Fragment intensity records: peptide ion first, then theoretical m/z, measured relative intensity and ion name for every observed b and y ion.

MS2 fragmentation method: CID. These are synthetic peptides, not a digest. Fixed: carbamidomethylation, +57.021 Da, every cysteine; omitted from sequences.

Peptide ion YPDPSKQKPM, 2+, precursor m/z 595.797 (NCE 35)
```text
mass=247.11, height=6982 [y2]
mass=261.12, height=876 [b2]
mass=316.18, height=458 [y5^2+]
mass=359.70, height=985 [y6^2+]
mass=375.21, height=1185 [y3]
mass=376.15, height=6088 [b3]
mass=408.23, height=5663 [y7^2+]
mass=408.70, height=1492 [b7^2+]
mass=465.74, height=5410 [y8^2+]
mass=472.75, height=1152 [b8^2+]
mass=473.20, height=434 [b4]
mass=503.26, height=2595 [y4]
mass=514.27, height=7031 [y9^2+]
mass=521.27, height=5932 [b9^2+]
mass=560.24, height=2270 [b5]
mass=631.36, height=915 [y5]
mass=688.33, height=1572 [b6]
mass=718.39, height=1007 [y6]
mass=815.44, height=9843 [y7]
mass=816.39, height=3269 [b7]
mass=930.47, height=1933 [y8]
mass=944.48, height=9999 [b8]
mass=1027.52, height=915 [y9]
mass=1041.54, height=172 [b9]
```

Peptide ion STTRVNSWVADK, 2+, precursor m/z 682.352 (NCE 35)
```text
mass=262.14, height=2391 [y2]
mass=330.18, height=36 [b6^2+]
mass=333.18, height=4191 [y3]
mass=353.18, height=139 [y6^2+]
mass=373.69, height=29 [b7^2+]
mass=410.20, height=66 [y7^2+]
mass=432.25, height=2423 [y4]
mass=446.24, height=830 [b4]
mass=459.74, height=83 [y8^2+]
mass=466.73, height=468 [b8^2+]
mass=516.27, height=274 [b9^2+]
mass=537.79, height=222 [y9^2+]
mass=545.30, height=723 [b5]
mass=588.31, height=334 [y10^2+]
mass=609.30, height=442 [b11^2+]
mass=618.32, height=1376 [y5]
mass=638.84, height=259 [y11^2+]
mass=659.35, height=2029 [b6]
mass=705.36, height=1349 [y6]
mass=746.38, height=1499 [b7]
mass=819.40, height=718 [y7]
mass=918.47, height=767 [y8]
mass=932.46, height=4853 [b8]
mass=1031.53, height=9999 [b9]
mass=1074.57, height=662 [y9]
mass=1102.56, height=6747 [b10]
mass=1175.62, height=129 [y10]
mass=1217.59, height=8437 [b11]
```

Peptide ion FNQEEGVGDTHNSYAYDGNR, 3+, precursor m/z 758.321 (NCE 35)
```text
mass=231.11, height=11 [y4^2+]
mass=262.12, height=665 [b2]
mass=289.16, height=31 [y2]
mass=312.64, height=109 [y5^2+]
mass=346.18, height=1297 [y3]
mass=348.16, height=77 [y6^2+]
mass=390.18, height=558 [b3]
mass=429.69, height=48 [y7^2+]
mass=461.21, height=1233 [y4]
mass=473.21, height=65 [y8^2+]
mass=519.22, height=748 [b4]
mass=530.23, height=100 [y9^2+]
mass=598.76, height=680 [y10^2+]
mass=607.76, height=126 [b11^2+]
mass=624.27, height=2079 [y5]
mass=648.26, height=771 [b5]
mass=649.28, height=4504 [y11^2+]
mass=664.78, height=203 [b12^2+]
mass=695.31, height=2488 [y6]
mass=705.28, height=339 [b6]
mass=706.79, height=1337 [y12^2+]
mass=708.29, height=768 [b13^2+]
mass=735.31, height=9999 [y13^2+]
mass=784.84, height=1440 [y14^2+]
mass=789.83, height=386 [b14^2+]
mass=804.35, height=1474 [b7]
mass=813.35, height=8251 [y15^2+]
mass=825.34, height=878 [b15^2+]
mass=858.37, height=1044 [y7]
mass=861.37, height=263 [b8]
mass=877.87, height=6288 [y16^2+]
mass=906.88, height=532 [b16^2+]
mass=942.39, height=6869 [y17^2+]
mass=945.41, height=777 [y8]
mass=964.39, height=611 [b17^2+]
mass=976.40, height=660 [b9]
mass=1006.42, height=5214 [y18^2+]
mass=1049.92, height=56 [b19^2+]
mass=1059.45, height=834 [y9]
mass=1063.44, height=793 [y19^2+]
mass=1077.45, height=102 [b10]
mass=1196.51, height=87 [y10]
mass=1214.51, height=36 [b11]
mass=1297.56, height=191 [y11]
mass=1328.55, height=18 [b12]
mass=1412.58, height=20 [y12]
mass=1415.58, height=23 [b13]
mass=1469.60, height=35 [y13]
mass=1568.67, height=3 [y14]
mass=1625.69, height=10 [y15]
mass=1649.68, height=52 [b15]
mass=1812.75, height=4 [b16]
```

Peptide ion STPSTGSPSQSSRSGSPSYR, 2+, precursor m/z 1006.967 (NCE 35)
```text
mass=338.18, height=534 [y2]
mass=373.17, height=112 [b4]
mass=425.21, height=153 [y3]
mass=522.27, height=3466 [y4]
mass=606.29, height=470 [y11^2+]
mass=609.30, height=753 [y5]
mass=618.27, height=64 [b7]
mass=666.32, height=2531 [y6]
mass=674.31, height=160 [b14^2+]
mass=698.33, height=2678 [y13^2+]
mass=715.33, height=288 [b8]
mass=741.85, height=1230 [y14^2+]
mass=746.34, height=142 [b16^2+]
mass=753.35, height=5766 [y7]
mass=770.36, height=2348 [y15^2+]
mass=794.86, height=222 [b17^2+]
mass=802.36, height=326 [b9]
mass=820.88, height=718 [y16^2+]
mass=838.38, height=327 [b18^2+]
mass=909.45, height=865 [y8]
mass=912.93, height=9999 [y18^2+]
mass=963.45, height=1542 [y19^2+]
mass=996.49, height=257 [y9]
mass=1083.52, height=950 [y10]
mass=1211.58, height=73 [y11]
mass=1260.58, height=1782 [b13]
mass=1298.61, height=193 [y12]
mass=1347.61, height=846 [b14]
mass=1395.66, height=76 [y13]
mass=1404.64, height=1037 [b15]
mass=1491.67, height=1431 [b16]
mass=1539.71, height=105 [y15]
mass=1675.75, height=613 [b18]
mass=1838.82, height=2257 [b19]
```

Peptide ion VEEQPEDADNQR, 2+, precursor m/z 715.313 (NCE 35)
```text
mass=229.12, height=579 [b2]
mass=303.18, height=142 [y2]
mass=358.16, height=561 [b3]
mass=417.22, height=638 [y3]
mass=424.18, height=25 [y7^2+]
mass=472.71, height=1433 [y8^2+]
mass=486.22, height=1866 [b4]
mass=532.25, height=831 [y4]
mass=536.74, height=332 [y9^2+]
mass=583.27, height=169 [b5]
mass=601.26, height=910 [y10^2+]
mass=603.28, height=1000 [y5]
mass=665.78, height=117 [y11^2+]
mass=712.31, height=1 [b6]
mass=718.31, height=110 [y6]
mass=827.34, height=344 [b7]
mass=847.35, height=263 [y7]
mass=898.38, height=317 [b8]
mass=944.41, height=9999 [y8]
mass=1013.41, height=231 [b9]
mass=1072.47, height=469 [y9]
mass=1127.45, height=70 [b10]
mass=1201.51, height=361 [y10]
mass=1255.51, height=87 [b11]
mass=1330.55, height=7 [y11]
```

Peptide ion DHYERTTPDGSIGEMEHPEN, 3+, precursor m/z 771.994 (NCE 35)
```text
mass=253.09, height=1723 [b2]
mass=262.10, height=108 [y2]
mass=273.10, height=68 [b4^2+]
mass=313.13, height=73 [y5^2+]
mass=351.15, height=93 [b5^2+]
mass=359.16, height=2081 [y3]
mass=401.68, height=215 [b6^2+]
mass=416.16, height=760 [b3]
mass=443.17, height=1042 [y7^2+]
mass=452.20, height=1072 [b7^2+]
mass=496.22, height=1041 [y4]
mass=500.73, height=1082 [b8^2+]
mass=528.23, height=660 [y9^2+]
mass=545.20, height=236 [b4]
mass=558.24, height=4912 [b9^2+]
mass=586.75, height=1058 [b10^2+]
mass=600.25, height=776 [y11^2+]
mass=625.26, height=1824 [y5]
mass=630.27, height=4206 [b11^2+]
mass=657.77, height=2705 [y12^2+]
mass=686.81, height=3066 [b12^2+]
mass=701.30, height=2005 [b5]
mass=706.29, height=9999 [y13^2+]
mass=715.32, height=5122 [b13^2+]
mass=756.30, height=1304 [y6]
mass=779.84, height=275 [b14^2+]
mass=802.35, height=1042 [b6]
mass=807.34, height=838 [y15^2+]
mass=845.36, height=708 [b15^2+]
mass=885.34, height=2851 [y7]
mass=885.39, height=2851 [y16^2+]
mass=903.40, height=3051 [b7]
mass=909.88, height=848 [b16^2+]
mass=942.36, height=6952 [y8]
mass=949.91, height=2314 [y17^2+]
mass=978.41, height=6269 [b17^2+]
mass=1000.45, height=552 [b8]
mass=1026.94, height=388 [b18^2+]
mass=1031.44, height=7719 [y18^2+]
mass=1055.45, height=964 [y9]
mass=1091.46, height=1037 [b19^2+]
mass=1115.48, height=1157 [b9]
mass=1142.48, height=678 [y10]
mass=1172.50, height=590 [b10]
mass=1199.50, height=2673 [y11]
mass=1259.53, height=467 [b11]
mass=1314.53, height=511 [y12]
mass=1372.61, height=154 [b12]
mass=1411.58, height=907 [y13]
mass=1429.63, height=17 [b13]
mass=1512.63, height=21 [y14]
mass=1558.68, height=57 [b14]
mass=1613.67, height=39 [y15]
mass=1818.76, height=112 [b16]
```

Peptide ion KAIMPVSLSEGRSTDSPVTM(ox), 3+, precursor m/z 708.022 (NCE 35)
```text
mass=267.10, height=1183 [y2]
mass=271.16, height=15 [b5^2+]
mass=313.22, height=58 [b3]
mass=364.21, height=17 [b7^2+]
mass=366.17, height=55 [y3]
mass=420.75, height=70 [b8^2+]
mass=444.26, height=193 [b4]
mass=463.22, height=1621 [y4]
mass=464.27, height=345 [b9^2+]
mass=505.23, height=41 [y9^2+]
mass=528.79, height=182 [b10^2+]
mass=533.75, height=133 [y10^2+]
mass=541.32, height=95 [b5]
mass=550.25, height=645 [y5]
mass=557.30, height=65 [b11^2+]
mass=598.27, height=42 [y11^2+]
mass=635.35, height=506 [b12^2+]
mass=640.39, height=115 [b6]
mass=641.78, height=309 [y12^2+]
mass=665.28, height=317 [y6]
mass=678.87, height=408 [b13^2+]
mass=698.32, height=713 [y13^2+]
mass=727.42, height=83 [b7]
mass=729.39, height=568 [b14^2+]
mass=766.33, height=97 [y7]
mass=786.91, height=2301 [b15^2+]
mass=791.37, height=56 [y15^2+]
mass=830.42, height=6103 [b16^2+]
mass=839.90, height=195 [y16^2+]
mass=840.50, height=184 [b8]
mass=853.36, height=226 [y8]
mass=878.95, height=193 [b17^2+]
mass=905.42, height=167 [y17^2+]
mass=927.53, height=139 [b9]
mass=928.48, height=9999 [b18^2+]
mass=961.96, height=63 [y18^2+]
mass=979.01, height=4658 [b19^2+]
mass=997.48, height=327 [y19^2+]
mass=1009.46, height=52 [y9]
mass=1056.58, height=92 [b10]
mass=1066.48, height=96 [y10]
mass=1113.60, height=7 [b11]
mass=1195.53, height=32 [y11]
mass=1269.70, height=15 [b12]
mass=1282.56, height=14 [y12]
```

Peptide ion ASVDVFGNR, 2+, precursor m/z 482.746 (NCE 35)
```text
mass=159.08, height=380 [b2]
mass=175.12, height=173 [y1]
mass=247.13, height=22 [y4^2+]
mass=258.14, height=250 [b3]
mass=289.16, height=531 [y2]
mass=296.66, height=38 [y5^2+]
mass=346.18, height=4680 [y3]
mass=354.18, height=41 [y6^2+]
mass=373.17, height=1656 [b4]
mass=403.71, height=3967 [y7^2+]
mass=447.23, height=564 [y8^2+]
mass=472.24, height=4199 [b5]
mass=493.25, height=9999 [y4]
mass=592.32, height=2367 [y5]
mass=619.31, height=1557 [b6]
mass=676.33, height=240 [b7]
mass=707.35, height=5307 [y6]
mass=790.37, height=171 [b8]
mass=806.42, height=1815 [y7]
mass=893.45, height=64 [y8]
```

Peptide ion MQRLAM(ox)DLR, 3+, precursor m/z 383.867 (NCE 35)
```text
mass=175.12, height=246 [y1]
mass=202.12, height=88 [y3^2+]
mass=208.61, height=85 [b3^2+]
mass=260.11, height=794 [b2]
mass=265.15, height=179 [b4^2+]
mass=275.64, height=243 [y4^2+]
mass=288.20, height=6713 [y2]
mass=300.67, height=481 [b5^2+]
mass=311.15, height=223 [y5^2+]
mass=374.19, height=834 [b6^2+]
mass=403.23, height=830 [y3]
mass=416.21, height=334 [b3]
mass=431.70, height=105 [b7^2+]
mass=445.75, height=7919 [y7^2+]
mass=488.24, height=152 [b8^2+]
mass=509.78, height=9999 [y8^2+]
mass=529.29, height=267 [b4]
mass=550.27, height=1120 [y4]
mass=600.33, height=400 [b5]
mass=621.30, height=358 [y5]
mass=734.39, height=83 [y6]
mass=747.36, height=11 [b6]
mass=862.39, height=14 [b7]
mass=975.48, height=1 [b8]
```

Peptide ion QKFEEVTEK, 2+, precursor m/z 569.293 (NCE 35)
```text
mass=257.16, height=276 [b2]
mass=267.14, height=10 [b4^2+]
mass=276.16, height=922 [y2]
mass=303.16, height=24 [y5^2+]
mass=331.66, height=41 [b5^2+]
mass=377.20, height=3813 [y3]
mass=381.20, height=51 [b6^2+]
mass=404.23, height=797 [b3]
mass=431.72, height=16 [b7^2+]
mass=441.22, height=609 [y7^2+]
mass=476.27, height=3037 [y4]
mass=496.24, height=506 [b8^2+]
mass=505.26, height=1711 [y8^2+]
mass=533.27, height=735 [b4]
mass=605.31, height=3181 [y5]
mass=662.31, height=409 [b5]
mass=734.36, height=3152 [y6]
mass=761.38, height=453 [b6]
mass=862.43, height=540 [b7]
mass=881.43, height=9999 [y7]
mass=991.47, height=1819 [b8]
mass=1009.52, height=585 [y8]
```

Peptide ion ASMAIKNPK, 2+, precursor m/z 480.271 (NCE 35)
```text
mass=147.11, height=550 [y1]
mass=159.08, height=352 [b2]
mass=244.17, height=2178 [y2]
mass=290.12, height=2042 [b3]
mass=300.20, height=355 [y5^2+]
mass=301.67, height=373 [b6^2+]
mass=335.72, height=1544 [y6^2+]
mass=358.21, height=3476 [y3]
mass=361.15, height=3327 [b4]
mass=401.24, height=9999 [y7^2+]
mass=407.22, height=97 [b8^2+]
mass=444.75, height=4636 [y8^2+]
mass=474.24, height=274 [b5]
mass=486.30, height=2185 [y4]
mass=599.39, height=5888 [y5]
mass=602.33, height=588 [b6]
mass=670.42, height=6576 [y6]
mass=716.38, height=1465 [b7]
mass=801.47, height=1572 [y7]
mass=813.43, height=825 [b8]
mass=888.50, height=120 [y8]
```